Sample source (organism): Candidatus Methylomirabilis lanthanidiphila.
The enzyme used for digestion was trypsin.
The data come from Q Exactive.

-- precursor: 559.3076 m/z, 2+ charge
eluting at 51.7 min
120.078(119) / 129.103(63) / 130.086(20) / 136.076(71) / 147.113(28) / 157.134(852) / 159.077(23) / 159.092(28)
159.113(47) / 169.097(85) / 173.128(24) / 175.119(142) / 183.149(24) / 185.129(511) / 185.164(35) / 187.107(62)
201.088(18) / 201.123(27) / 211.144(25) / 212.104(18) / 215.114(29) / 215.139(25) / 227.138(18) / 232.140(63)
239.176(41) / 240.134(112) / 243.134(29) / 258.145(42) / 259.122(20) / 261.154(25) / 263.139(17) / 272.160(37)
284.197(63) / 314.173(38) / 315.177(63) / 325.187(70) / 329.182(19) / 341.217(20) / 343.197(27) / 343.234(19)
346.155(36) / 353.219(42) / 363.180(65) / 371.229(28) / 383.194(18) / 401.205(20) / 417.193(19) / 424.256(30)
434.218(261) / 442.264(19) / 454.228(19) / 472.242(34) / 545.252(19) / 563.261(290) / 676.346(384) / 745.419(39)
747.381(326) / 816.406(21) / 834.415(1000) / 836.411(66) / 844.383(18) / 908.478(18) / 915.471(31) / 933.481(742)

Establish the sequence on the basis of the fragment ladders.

The precursor at m/z 559.3076, charge 2+, has a neutral mass of 1116.601 Da.

Beginning at water plus a proton (19.018), read the y ions from the C-terminus:
y1 175.119: +156.101 = R
y2 232.140: +57.021 = G
y3 363.180: +131.040 = M
y4 434.218: +71.038 = A
y5 563.261: +129.043 = E
y6 676.346: +113.085 = L/I
y7 747.381: +71.035 = A
y8 834.415: +87.034 = S
y9 933.481: +99.066 = V
Mass difference, last y ion to MH+: 184.13 = a gap that could be A + L/I

From a start of one proton (1.007), the b ions read from the N-terminal end:
b2 185.129: +184.122 = a gap that could be A + L/I
b3 284.197: +99.068 = V
b4 371.229: +87.032 = S
b5 442.264: +71.035 = A

These singly charged ions give only part of the sequence: <gap 184.122>VSALEAMGR. L stands for leucine or isoleucine, which have the same mass.

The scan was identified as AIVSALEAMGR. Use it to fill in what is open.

184.122 = AI (calculated 184.121)
Its calculated mass is 1116.596 Da, and the precursor gives 1116.601.

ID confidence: confident, 99%
Fragment annotation: 175.12 [y1], 232.14 [y2], 363.18 [y3], 434.22 [y4], 563.26 [y5], 676.35 [y6], 747.38 [y7], 834.42 [y8], 933.48 [y9], 185.13 [b2], 284.20 [b3], 371.23 [b4], 442.26 [b5], 215.11 [y2-NH3], 346.16 [y3-NH3], 417.19 [y4-NH3], 545.25 [y5-H2O], 816.41 [y8-H2O], 915.47 [y9-H2O], 353.22 [b4-H2O], 424.26 [b5-H2O], 157.13 [a2], 343.23 [a4], 159.08 [int(SA)], 159.11 [int(VS-CO)], 169.10 [int(VS-H2O)], 187.11 [int(VS)], 201.09 [int(EA)], 215.14 [int(LE-CO)], 240.13 [int(VSA-H2O)], 243.13 [int(LE)], 258.15 [int(VSA)], 272.16 [int(SAL)], 314.17 [int(ALE)], 401.21 [int(SALE)]